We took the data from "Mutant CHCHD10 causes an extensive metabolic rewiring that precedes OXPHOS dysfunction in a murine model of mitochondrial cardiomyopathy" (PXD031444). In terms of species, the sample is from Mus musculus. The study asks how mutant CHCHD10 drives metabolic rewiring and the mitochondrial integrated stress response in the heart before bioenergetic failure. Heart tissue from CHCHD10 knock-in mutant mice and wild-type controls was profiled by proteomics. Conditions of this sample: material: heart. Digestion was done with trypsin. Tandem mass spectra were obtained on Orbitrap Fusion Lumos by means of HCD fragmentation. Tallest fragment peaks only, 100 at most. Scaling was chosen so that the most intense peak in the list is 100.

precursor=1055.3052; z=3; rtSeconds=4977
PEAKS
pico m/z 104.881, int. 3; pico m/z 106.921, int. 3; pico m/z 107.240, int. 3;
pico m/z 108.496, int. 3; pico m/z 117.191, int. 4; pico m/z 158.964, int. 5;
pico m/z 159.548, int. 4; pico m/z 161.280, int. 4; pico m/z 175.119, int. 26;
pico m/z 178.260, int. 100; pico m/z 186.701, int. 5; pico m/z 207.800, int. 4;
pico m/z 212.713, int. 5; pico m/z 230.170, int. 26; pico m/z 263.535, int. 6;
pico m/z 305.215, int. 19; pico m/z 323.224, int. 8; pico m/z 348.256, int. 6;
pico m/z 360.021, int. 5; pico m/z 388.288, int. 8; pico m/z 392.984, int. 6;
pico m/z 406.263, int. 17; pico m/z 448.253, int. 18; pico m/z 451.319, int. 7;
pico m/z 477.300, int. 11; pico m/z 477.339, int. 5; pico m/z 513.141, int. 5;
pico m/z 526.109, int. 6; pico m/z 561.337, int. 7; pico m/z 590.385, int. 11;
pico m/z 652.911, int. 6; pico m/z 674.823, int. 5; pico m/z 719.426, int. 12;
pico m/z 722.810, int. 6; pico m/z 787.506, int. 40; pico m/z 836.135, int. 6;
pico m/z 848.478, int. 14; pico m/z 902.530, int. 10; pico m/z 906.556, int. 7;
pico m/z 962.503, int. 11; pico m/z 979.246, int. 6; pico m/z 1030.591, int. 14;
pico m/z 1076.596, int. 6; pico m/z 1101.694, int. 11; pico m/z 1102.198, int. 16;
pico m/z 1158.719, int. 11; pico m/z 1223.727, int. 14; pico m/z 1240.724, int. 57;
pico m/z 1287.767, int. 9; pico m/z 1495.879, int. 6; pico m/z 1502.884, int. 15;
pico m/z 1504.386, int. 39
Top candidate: [TMTpro]-TALEENPK[TMTpro]K[TMTpro]PIQDLLLSSVR
Confidence: 99%
PTMs: a TMTpro tag on the N-terminus, a TMTpro tag on K8 and a TMTpro tag on K9
Theoretical neutral mass: 3162.8798 Da
Mass error: +4.4 ppm
Explained intensity: 47%
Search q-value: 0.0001
Protein: Phosducin-like protein 3 (Pdcl3, Q8BVF2)
Residues: 207-226
Taxon: Mus musculus
Order not shown by the fragments: P7-K9, P10-I11, S17-V19
Marked peaks: 175.119: y1 | 305.215: tag ion | 406.263: b1 | 448.253: y4 | 477.300: b2 | 561.337: y5 | 590.385: b3 | 719.426: b4 | 787.506: y7 | 848.478: b5 | 902.530: y8 | 962.503: b6 | 1030.591: y9 | 1101.694: y14++ | 1102.198: y14++ isotope | 1158.719: y15++ | 1240.724: y11 | 1287.767: y17++